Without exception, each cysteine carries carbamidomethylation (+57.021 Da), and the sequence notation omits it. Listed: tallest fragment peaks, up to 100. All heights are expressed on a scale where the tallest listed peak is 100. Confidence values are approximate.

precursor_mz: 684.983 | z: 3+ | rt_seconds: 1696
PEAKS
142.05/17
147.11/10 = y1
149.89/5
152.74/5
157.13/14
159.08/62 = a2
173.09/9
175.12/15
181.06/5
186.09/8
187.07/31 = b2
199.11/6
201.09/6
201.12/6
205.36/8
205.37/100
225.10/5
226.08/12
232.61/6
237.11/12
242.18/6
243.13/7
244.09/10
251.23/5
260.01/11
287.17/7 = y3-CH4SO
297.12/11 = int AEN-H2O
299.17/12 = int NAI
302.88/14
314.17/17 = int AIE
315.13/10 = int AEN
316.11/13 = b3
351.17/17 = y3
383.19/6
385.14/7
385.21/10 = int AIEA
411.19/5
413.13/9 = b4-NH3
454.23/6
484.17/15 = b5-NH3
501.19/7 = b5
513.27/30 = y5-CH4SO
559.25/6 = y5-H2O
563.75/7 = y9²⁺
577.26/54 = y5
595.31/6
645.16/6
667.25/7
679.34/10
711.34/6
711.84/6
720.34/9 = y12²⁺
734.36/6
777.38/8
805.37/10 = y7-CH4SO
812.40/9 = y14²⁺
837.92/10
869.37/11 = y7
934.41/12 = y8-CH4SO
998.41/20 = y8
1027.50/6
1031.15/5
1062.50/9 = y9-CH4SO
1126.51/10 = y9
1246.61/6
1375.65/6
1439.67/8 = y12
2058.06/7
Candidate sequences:
1) N(+0.98)AENAIEALKEYEPEM(+15.99)GK	low, 55%
2) NAEN(+0.98)AIEALKEYEPEM(+15.99)GK	low, 40%

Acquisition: The sample analysed here came from Mus musculus. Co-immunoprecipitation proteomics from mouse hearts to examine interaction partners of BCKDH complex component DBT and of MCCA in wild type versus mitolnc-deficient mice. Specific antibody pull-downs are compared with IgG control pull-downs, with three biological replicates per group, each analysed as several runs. Recorded for this sample: genotype: wild type; treatment: anti-DBT antibody pull-down. Digestion enzyme: trypsin. Precursors were fragmented using HCD; instrument: Q Exactive.